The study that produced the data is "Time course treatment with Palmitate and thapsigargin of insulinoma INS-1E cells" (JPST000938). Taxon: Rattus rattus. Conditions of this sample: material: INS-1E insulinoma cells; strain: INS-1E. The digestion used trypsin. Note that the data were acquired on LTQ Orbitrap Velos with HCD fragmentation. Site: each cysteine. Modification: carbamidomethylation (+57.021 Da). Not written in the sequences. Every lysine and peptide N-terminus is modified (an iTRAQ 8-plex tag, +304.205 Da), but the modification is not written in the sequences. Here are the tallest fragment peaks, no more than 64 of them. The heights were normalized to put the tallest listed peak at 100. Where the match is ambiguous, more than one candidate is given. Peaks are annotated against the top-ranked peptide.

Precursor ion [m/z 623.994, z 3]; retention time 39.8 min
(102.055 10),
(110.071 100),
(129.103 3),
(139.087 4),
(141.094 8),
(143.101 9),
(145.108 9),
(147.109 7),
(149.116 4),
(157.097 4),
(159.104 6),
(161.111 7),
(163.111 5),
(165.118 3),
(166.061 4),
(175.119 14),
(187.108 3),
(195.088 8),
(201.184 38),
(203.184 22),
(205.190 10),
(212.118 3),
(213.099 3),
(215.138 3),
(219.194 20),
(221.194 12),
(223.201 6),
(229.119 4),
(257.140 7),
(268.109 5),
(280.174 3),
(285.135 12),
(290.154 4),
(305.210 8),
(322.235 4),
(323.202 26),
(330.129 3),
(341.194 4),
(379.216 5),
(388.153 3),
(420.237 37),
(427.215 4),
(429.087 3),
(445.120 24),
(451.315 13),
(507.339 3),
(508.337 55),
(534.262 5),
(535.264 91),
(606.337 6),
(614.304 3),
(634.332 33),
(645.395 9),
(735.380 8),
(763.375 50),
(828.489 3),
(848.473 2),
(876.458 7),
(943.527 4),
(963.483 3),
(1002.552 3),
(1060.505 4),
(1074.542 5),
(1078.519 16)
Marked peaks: y1 (451.315) | y2 (508.337) | y3 (645.395) | y3(2+) (323.202) | b1 (420.237) | b2 (535.264) | b3 (634.332) | b4 (763.375) | b5 (876.458) | b6 (963.483) | b7 (1078.519) | b7-H2O (1060.505) | a3 (606.337) | a4 (735.380) | a5 (848.473) | int. HG (195.088) | int. VE (229.119) | int. FH-CO (257.140) | int. FH (285.135) | imm. E (102.055) | imm. H (110.071) | tag ion (305.210)
Putative peptide: DDVELSDFHGK (prob. 99%)
Modifications: only the fixed ones
Elemental formula: C68[13C]14H128N20[15N]2O27
Matched intensity: 64%
Cleavages seen: 10 of 10
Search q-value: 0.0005
Protein: Pyruvate dehydrogenase phosphatase regulatory subunit, mitochondrial (Pdpr, A0A8I5ZQQ3)
Location: 918-928
Neutral mass: 1868.960 Da